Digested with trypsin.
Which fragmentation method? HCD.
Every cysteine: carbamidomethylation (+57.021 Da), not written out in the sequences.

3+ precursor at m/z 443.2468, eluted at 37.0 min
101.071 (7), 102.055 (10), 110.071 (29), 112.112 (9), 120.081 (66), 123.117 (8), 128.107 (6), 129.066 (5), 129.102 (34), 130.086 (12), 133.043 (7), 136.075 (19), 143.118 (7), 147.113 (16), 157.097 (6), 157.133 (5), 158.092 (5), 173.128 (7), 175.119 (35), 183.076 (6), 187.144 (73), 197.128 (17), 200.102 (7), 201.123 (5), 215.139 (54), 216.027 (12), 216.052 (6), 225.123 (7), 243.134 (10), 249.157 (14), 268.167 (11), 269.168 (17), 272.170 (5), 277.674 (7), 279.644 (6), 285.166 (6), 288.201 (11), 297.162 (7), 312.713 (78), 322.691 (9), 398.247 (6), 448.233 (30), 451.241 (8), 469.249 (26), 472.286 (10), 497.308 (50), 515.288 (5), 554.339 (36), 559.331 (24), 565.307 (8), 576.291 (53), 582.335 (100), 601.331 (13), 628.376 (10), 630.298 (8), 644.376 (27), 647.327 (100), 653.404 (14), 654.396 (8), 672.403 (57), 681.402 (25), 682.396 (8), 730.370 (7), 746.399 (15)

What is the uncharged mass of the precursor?
Mass (neutral) 1326.719 Da, computed as (m/z − 1.00728) × 3.

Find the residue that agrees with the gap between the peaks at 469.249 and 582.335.
The distance between the peaks is 113.086, which fits the residue mass of leucine or isoleucine (L/I), 113.084.

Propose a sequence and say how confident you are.
QRPSLVAQCLR (confidence 99%)

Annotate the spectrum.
{"a1": 101.071, "immonium C(cam)": 133.043, "y1-NH3": 158.092, "y1": 175.119, "b2": 285.166, "y2": 288.201, "y3": 448.233, "b4-H2O": 451.241, "b4": 469.249, "a5": 554.339, "b5-NH3": 565.307, "y4": 576.291, "b5": 582.335, "y5-NH3": 630.298, "y5": 647.327, "a6": 653.404, "b6": 681.402, "y6": 746.399}